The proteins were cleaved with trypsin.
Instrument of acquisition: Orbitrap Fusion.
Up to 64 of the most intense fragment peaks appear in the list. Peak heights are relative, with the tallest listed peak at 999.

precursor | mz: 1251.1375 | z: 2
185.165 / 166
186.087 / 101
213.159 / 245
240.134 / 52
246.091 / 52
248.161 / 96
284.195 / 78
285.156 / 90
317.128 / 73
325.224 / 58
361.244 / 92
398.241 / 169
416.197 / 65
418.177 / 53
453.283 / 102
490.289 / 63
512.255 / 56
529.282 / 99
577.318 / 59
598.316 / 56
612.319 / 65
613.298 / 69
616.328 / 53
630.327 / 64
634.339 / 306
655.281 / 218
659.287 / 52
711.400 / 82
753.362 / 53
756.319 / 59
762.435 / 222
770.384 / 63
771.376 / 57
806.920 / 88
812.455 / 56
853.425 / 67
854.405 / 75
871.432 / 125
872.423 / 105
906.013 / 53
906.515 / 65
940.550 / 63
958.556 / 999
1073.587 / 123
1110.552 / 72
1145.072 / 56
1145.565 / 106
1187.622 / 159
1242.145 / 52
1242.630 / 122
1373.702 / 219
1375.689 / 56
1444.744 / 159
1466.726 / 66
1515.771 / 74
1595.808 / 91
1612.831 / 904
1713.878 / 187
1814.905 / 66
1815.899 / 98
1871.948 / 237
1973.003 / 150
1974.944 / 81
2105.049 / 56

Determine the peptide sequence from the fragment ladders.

The precursor's neutral mass is 2500.260 Da, given m/z 1251.1375 and charge 2+.

We read the y series from the C-terminus, starting from water plus a proton (19.018):
y2 248.161: +229.143 = a gap that may be K + T (this step gives no order)
y3 361.244: +113.083 = L/I
y4 490.289: +129.045 = E
y5 577.318: +87.029 = S
y6 634.339: +57.021 = G
y7 762.435: +128.096 = K
y9 958.556: +196.121 = a gap that may be P + V (this step gives no order)
y10 1073.587: +115.031 = D
y11 1187.622: +114.035 = N
y12 1373.702: +186.080 = W
y13 1444.744: +71.042 = A
y14 1515.771: +71.027 = A
y15 1612.831: +97.060 = P
y16 1713.878: +101.047 = T
y18 1871.948: +158.070 = a gap that may be A + S, or G + T (this step gives no order)
y19 1973.003: +101.055 = T
Last y -> MH+ (whole peptide): 528.26 = a gap (residues unknown)

b series, read from the N-terminus, starting from a proton (1.007):
b2 213.159: +212.152 = a gap that may be L/I + V (this step gives no order)
b3 284.195: +71.036 = A
b4 398.241: +114.046 = N
b5 529.282: +131.041 = M
b6 630.327: +101.045 = T

So far the sequence reads [212.152 Da]ANMT[158.070 Da]TPAAWND[196.121 Da]KGSEL[229.143 Da], with masses in place of the unread parts. Leu and Ile weigh the same, so both are written L.

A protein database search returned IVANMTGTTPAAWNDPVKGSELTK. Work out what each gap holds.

IV weighs 212.152, for the gap of 212.152.
GT weighs 158.069, for the gap of 158.070.
PV weighs 196.121, for the gap of 196.121.
TK weighs 229.143, for the gap of 229.143.
The peptide's calculated mass is 2500.263 Da.

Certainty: confident
Peak labels: 185.165 = a2; 186.087 = internal AN; 213.159 = b2; 240.134 = internal PAA; 246.091 = internal NM; 248.161 = y2; 284.195 = b3; 285.156 = internal VAN; 317.128 = internal ANM; 325.224 = internal PVK; 361.244 = y3; 398.241 = b4; 416.197 = internal VANM; 418.177 = internal ANMT; 490.289 = y4; 512.255 = b5-NH3; 529.282 = b5; 577.318 = y5; 598.316 = internal PVKGSE; 612.319 = b6-H2O; 613.298 = b6-NH3; 616.328 = y6-H2O; 630.327 = b6; 634.339 = y6; 655.281 = internal PAAWND; 762.435 = y7; 770.384 = b8-H2O; 771.376 = b8-NH3; 806.920 = y15++; 871.432 = b9-H2O; 872.423 = b9-NH3; 940.550 = y9-H2O; 958.556 = y9; 1073.587 = y10; 1110.552 = b12-H2O; 1145.072 = y22++; 1145.565 = y22++ M+1; 1187.622 = y11; 1242.630 = p-NH3++; 1373.702 = y12; 1444.744 = y13; 1515.771 = y14; 1595.808 = y15-NH3; 1612.831 = y15; 1713.878 = y16; 1871.948 = y18; 1973.003 = y19